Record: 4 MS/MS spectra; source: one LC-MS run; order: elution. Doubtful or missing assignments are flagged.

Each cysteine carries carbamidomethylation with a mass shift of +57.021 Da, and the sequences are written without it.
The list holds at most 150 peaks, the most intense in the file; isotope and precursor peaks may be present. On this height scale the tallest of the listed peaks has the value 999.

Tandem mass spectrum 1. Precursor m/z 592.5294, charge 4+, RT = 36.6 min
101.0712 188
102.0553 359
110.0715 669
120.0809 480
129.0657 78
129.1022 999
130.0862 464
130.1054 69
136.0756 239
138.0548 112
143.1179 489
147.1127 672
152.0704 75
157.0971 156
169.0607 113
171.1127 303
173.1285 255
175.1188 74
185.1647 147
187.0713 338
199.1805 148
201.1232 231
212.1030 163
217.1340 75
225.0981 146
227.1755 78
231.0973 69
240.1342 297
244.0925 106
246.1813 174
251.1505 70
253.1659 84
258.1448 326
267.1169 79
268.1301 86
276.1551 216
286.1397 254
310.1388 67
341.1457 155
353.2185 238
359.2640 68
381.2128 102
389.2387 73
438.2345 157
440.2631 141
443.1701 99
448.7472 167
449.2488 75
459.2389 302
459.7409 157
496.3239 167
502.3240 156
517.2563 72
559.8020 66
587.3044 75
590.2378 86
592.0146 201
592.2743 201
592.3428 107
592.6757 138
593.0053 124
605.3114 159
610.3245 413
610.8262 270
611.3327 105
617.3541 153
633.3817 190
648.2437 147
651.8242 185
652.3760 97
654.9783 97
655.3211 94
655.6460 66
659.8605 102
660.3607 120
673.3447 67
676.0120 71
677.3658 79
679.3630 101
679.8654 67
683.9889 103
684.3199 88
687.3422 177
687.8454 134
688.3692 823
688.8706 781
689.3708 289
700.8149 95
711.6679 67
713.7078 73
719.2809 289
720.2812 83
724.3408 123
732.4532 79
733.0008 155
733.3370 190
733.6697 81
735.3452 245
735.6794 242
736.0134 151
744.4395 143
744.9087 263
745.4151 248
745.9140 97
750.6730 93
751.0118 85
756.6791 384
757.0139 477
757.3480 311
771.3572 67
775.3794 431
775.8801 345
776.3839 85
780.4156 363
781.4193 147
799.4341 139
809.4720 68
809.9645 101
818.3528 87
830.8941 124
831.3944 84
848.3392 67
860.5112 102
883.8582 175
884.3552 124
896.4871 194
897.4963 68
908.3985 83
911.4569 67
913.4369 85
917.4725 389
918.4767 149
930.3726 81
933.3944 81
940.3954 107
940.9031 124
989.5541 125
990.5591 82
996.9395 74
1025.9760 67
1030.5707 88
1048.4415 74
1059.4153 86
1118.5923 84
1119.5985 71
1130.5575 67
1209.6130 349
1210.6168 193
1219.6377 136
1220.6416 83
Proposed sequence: no peptide assigned

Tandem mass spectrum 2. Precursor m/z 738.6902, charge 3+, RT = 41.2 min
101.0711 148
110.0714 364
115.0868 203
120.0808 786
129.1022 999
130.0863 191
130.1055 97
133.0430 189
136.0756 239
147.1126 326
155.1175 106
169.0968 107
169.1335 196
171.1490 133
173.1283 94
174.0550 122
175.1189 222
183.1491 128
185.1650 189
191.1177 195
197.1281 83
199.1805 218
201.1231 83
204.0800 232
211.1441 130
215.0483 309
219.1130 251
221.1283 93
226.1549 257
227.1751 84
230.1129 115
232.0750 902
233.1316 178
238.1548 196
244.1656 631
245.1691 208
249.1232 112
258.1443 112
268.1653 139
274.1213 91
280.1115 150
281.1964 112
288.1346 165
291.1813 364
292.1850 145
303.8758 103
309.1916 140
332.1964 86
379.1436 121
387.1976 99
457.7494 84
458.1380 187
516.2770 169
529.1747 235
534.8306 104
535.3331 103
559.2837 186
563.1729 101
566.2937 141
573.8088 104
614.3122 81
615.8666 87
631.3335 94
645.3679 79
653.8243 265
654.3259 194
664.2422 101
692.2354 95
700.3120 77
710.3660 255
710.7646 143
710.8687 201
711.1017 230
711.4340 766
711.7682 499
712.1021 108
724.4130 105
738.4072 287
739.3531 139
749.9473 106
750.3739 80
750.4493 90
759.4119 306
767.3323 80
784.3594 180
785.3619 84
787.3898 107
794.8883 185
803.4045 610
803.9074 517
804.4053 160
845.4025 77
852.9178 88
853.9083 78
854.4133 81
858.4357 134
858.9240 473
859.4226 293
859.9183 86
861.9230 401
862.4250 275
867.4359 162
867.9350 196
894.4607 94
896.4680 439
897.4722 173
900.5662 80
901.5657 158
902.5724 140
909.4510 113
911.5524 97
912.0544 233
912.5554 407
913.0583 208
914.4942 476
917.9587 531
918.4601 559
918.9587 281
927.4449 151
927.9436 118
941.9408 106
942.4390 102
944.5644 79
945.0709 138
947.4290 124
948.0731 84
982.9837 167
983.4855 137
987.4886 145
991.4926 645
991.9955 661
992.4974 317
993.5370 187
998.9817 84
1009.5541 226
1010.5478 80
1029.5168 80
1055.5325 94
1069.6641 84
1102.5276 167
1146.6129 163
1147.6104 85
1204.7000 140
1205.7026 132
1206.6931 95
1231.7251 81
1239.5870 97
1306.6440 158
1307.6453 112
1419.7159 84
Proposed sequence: ACFTQWLCHLHNEVNRK picked at isotope +1, probability 0.99
Protein: FAD-linked sulfhydryl oxidase ALR (GFER, P55789) | Position in protein: 164-180 | Taxon: Homo sapiens
Matched peaks: y1 = 147.11 | y5 = 645.37 | y6 = 759.41 | y7 = 896.47 | y8 = 1009.55 | y9 = 1146.61 | y9^2 = 573.81 | y10 = 1306.64 | y10^2 = 653.82 | y11 = 1419.72 | y11^2 = 710.37 | y12^2 = 803.40 | y13^2 = 867.44 | y14^2 = 917.96 | y15^2 = 991.49 | b2 = 232.08 | b3 = 379.14 | y1-18 = 129.10 | y1-17 = 130.09 | y12-17^2 = 794.89 | y13-18^2 = 858.44 | y13-17^2 = 858.92 | y14-17^2 = 909.45 | y15-17^2 = 982.98 | a2 = 204.08 | imm. Q = 101.07 | imm. H = 110.07 | imm. F = 120.08 | imm. C(cam) = 133.04 | y1-18 13C = 130.11 | y10^2 13C = 654.33 | y11^2 13C = 710.87 | y12^2 13C = 803.91 | y12^2 13C2 = 804.41 | y13-17^2 13C = 859.42 | y13-17^2 13C2 = 859.92 | y13^2 13C = 867.94 | y7 13C = 897.47 | y14^2 13C = 918.46 | y14^2 13C2 = 918.96 | y15-17^2 13C = 983.49 | y15^2 13C = 992.00 | y15^2 13C2 = 992.50 | y9 13C = 1147.61 | y10 13C = 1307.65

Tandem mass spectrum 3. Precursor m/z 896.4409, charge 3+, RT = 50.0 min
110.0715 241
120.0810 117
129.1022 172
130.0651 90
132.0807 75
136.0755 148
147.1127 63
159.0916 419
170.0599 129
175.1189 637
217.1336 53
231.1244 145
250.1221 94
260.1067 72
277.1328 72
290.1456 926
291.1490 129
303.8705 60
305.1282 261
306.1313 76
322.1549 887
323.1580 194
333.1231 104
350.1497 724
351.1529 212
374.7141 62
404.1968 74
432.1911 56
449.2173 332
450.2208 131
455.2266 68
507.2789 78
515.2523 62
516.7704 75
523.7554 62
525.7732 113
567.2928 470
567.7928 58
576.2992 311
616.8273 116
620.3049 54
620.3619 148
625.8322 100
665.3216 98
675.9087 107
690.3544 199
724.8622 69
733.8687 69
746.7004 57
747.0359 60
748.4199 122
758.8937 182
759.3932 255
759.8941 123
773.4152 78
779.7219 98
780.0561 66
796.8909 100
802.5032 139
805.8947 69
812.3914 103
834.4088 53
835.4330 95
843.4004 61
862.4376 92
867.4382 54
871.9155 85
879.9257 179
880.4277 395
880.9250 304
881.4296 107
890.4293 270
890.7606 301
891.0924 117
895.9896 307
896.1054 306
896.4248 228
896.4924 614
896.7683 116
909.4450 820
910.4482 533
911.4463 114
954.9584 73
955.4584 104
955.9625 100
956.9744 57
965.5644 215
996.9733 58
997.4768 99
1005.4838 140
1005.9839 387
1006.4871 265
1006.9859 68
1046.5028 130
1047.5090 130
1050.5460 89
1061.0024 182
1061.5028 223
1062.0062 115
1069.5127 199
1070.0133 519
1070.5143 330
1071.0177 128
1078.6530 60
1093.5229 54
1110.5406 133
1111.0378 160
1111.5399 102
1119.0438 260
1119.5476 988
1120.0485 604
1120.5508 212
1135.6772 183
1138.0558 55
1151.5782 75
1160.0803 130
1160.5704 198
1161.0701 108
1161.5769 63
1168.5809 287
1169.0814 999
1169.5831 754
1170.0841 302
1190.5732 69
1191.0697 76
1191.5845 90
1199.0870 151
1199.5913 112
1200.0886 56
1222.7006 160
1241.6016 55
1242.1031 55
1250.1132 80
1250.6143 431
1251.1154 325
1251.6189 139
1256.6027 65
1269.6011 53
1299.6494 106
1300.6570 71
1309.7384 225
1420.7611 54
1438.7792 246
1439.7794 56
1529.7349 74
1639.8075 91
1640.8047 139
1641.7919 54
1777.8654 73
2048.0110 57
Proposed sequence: WYVVQTNYDRWKHPFFLDDR picked at isotope +2, probability 0.99
Protein: Acid ceramidase (ASAH1, Q13510) | Position in protein: 314-333 | Taxon: Homo sapiens
Matched peaks: y1 = 175.12 | y2 = 290.15 | y5 = 665.32 | y6 = 812.39 | y7 = 909.45 | y7^2 = 455.23 | y8 = 1046.50 | y8^2 = 523.76 | y11^2 = 758.89 | y14^2 = 954.96 | y15^2 = 1005.48 | y16^2 = 1069.51 | y17^2 = 1119.04 | y18^2 = 1168.58 | y19^2 = 1250.11 | b2 = 350.15 | b3 = 449.22 | b12 = 1639.81 | y15-17^2 = 996.97 | y16-17^2 = 1061.00 | y17-17^2 = 1110.54 | y19-17^2 = 1241.60 | b13-18^2 = 879.93 | b13-17^2 = 880.43 | a2 = 322.15 | internal PFFLD = 620.30 | imm. H = 110.07 | imm. F = 120.08 | imm. Y = 136.08 | imm. W = 159.09 | y2 13C = 291.15 | a2 13C = 323.16 | b2 13C = 351.15 | b3 13C = 450.22 | y11^2 13C = 759.39 | y11^2 13C2 = 759.89 | b13-17^2 13C = 880.93 | b13-17^2 13C2 = 881.43 | y7 13C = 910.45 | y7 13C2 = 911.45 | y14^2 13C = 955.46 | y14^2 13C2 = 955.96 | y15-17^2 13C = 997.48 | y15^2 13C = 1005.98 | y15^2 13C2 = 1006.49 | y15^2 13C3 = 1006.99 | y8 13C = 1047.51 | y16-17^2 13C = 1061.50 | y16-17^2 13C2 = 1062.01 | y16^2 13C = 1070.01 | y16^2 13C2 = 1070.51 | y16^2 13C3 = 1071.02 | y17-17^2 13C = 1111.04 | y17-17^2 13C2 = 1111.54 | y17^2 13C = 1119.55 | y17^2 13C2 = 1120.05 | y17^2 13C3 = 1120.55 | y18^2 13C = 1169.08 | y18^2 13C2 = 1169.58 | y18^2 13C3 = 1170.08 | y19-17^2 13C = 1242.10 | y19^2 13C = 1250.61 | y19^2 13C2 = 1251.12 | y19^2 13C3 = 1251.62 | b12 13C = 1640.80

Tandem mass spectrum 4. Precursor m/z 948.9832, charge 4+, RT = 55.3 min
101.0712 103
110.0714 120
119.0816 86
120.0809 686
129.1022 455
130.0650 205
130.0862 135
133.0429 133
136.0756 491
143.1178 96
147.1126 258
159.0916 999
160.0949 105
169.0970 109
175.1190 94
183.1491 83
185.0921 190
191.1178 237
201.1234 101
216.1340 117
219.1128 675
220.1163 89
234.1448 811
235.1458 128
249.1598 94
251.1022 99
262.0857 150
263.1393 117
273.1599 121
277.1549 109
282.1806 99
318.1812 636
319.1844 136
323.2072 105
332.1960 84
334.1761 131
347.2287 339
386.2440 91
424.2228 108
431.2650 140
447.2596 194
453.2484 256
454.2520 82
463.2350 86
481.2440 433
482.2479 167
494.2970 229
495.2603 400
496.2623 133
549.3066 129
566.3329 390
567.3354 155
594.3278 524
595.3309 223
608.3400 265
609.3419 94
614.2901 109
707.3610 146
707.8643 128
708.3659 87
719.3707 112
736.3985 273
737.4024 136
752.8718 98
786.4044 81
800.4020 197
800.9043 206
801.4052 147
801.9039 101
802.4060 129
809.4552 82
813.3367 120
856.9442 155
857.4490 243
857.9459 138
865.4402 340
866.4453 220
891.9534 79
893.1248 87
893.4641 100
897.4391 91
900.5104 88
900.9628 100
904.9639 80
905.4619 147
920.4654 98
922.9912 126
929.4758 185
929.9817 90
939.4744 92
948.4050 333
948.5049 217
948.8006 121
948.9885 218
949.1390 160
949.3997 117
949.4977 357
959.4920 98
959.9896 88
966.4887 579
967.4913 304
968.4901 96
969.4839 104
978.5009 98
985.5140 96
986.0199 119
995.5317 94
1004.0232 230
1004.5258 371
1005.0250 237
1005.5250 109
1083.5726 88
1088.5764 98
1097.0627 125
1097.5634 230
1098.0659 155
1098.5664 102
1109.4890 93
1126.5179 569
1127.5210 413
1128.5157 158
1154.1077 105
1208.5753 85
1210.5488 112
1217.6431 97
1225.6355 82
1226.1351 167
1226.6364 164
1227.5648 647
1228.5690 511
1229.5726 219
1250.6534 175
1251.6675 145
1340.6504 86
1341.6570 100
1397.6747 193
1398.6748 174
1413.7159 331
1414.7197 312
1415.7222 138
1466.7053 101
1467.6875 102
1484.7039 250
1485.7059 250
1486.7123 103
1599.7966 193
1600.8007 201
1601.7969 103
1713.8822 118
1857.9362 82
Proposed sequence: FAVYLPPKAETGKCPALYWLSGLTCTEQNFISK picked at isotope +3, probability 0.99
Protein: S-formylglutathione hydrolase (ESD, P10768) | Position in protein: 32-64 | Taxon: Homo sapiens
Matched peaks: y1 = 147.11 | y2 = 234.14 | y3 = 347.23 | y4 = 494.30 | y5 = 608.34 | y6 = 736.40 | y7 = 865.44 | y8 = 966.49 | y9 = 1126.52 | y10 = 1227.56 | y10^2 = 614.29 | y11 = 1340.65 | y12 = 1397.67 | y13 = 1484.70 | b2 = 219.11 | b3 = 318.18 | b4 = 481.24 | b5 = 594.33 | b18^2 = 1004.02 | b19^2 = 1097.06 | b22^2 = 1225.64 | y1-18 = 129.10 | y1-17 = 130.09 | y2-18 = 216.13 | y6-17 = 719.37 | y7-18^2 = 424.22 | y9-17 = 1109.49 | y10-17 = 1210.55 | y13-18 = 1466.71 | y13-17 = 1467.69 | b4-18 = 463.24 | b16-18^2 = 856.94 | a2 = 191.12 | a4 = 453.25 | a5 = 566.33 | internal PA = 169.10 | internal LS = 201.12 | internal VY-28 = 235.15 | internal YL-28 = 249.16 | internal TC = 262.09 | internal VY = 263.14 | internal YL = 277.15 | internal PAL = 282.18 | internal PPK = 323.21 | internal AVY = 334.18 | internal AVYL = 447.26 | imm. Q = 101.07 | imm. F = 120.08 | imm. C(cam) = 133.04 | imm. Y = 136.08 | imm. W = 159.09 | imm. W 13C = 160.09 | b2 13C = 220.12 | b3 13C = 319.18 | a4 13C = 454.25 | b4 13C = 482.25 | a5 13C = 567.34 | b5 13C = 595.33 | y5 13C = 609.34 | y6 13C = 737.40 | b16-18^2 13C = 857.45 | b16-18^2 13C2 = 857.95 | y7 13C = 866.45 | y8 13C = 967.49 | y8 13C2 = 968.49 | b18^2 13C = 1004.53 | b18^2 13C2 = 1005.03 | b18^2 13C3 = 1005.53 | b19^2 13C = 1097.56 | b19^2 13C2 = 1098.07 | b19^2 13C3 = 1098.57 | y9 13C = 1127.52 | y9 13C2 = 1128.52 | b22^2 13C = 1226.14 | b22^2 13C2 = 1226.64 | y10 13C = 1228.57 | y10 13C2 = 1229.57 | y11 13C = 1341.66 | y12 13C = 1398.67 | y13 13C = 1485.71 | y13 13C2 = 1486.71

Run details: Sample source (organism): Homo sapiens. The digesting enzyme was trypsin. Data were collected with HCD fragmentation on Q Exactive.